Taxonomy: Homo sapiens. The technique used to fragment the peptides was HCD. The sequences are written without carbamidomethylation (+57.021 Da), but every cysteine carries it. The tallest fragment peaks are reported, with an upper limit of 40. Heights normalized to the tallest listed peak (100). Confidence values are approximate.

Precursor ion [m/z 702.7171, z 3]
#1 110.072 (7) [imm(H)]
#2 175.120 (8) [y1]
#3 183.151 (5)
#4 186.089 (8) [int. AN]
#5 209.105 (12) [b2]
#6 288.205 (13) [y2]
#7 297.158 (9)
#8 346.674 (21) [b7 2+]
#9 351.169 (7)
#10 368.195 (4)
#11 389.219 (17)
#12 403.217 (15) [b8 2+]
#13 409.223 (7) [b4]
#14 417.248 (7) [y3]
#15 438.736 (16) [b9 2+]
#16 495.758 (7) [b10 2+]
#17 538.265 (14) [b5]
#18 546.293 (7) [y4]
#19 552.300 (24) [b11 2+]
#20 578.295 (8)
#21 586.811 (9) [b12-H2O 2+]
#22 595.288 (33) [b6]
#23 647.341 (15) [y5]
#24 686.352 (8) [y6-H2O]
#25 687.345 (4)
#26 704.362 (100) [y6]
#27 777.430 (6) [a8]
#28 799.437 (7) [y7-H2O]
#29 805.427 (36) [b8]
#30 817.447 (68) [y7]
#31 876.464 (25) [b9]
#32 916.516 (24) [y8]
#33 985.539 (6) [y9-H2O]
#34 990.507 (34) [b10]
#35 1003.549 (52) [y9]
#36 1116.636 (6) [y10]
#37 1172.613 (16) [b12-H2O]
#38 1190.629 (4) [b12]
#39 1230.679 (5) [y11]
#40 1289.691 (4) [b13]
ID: HASIEGPIANLSVLGTEELR (prob. 99%)
Modified residues: none; Chemical formula: C91H152N26O31; Mass error: +8.4 ppm; Matched intensity: 92%; Bond coverage: 17 of 19; From protein: Cilia- and flagella-associated protein 36 (CFAP36, Q96G28); Species: Homo sapiens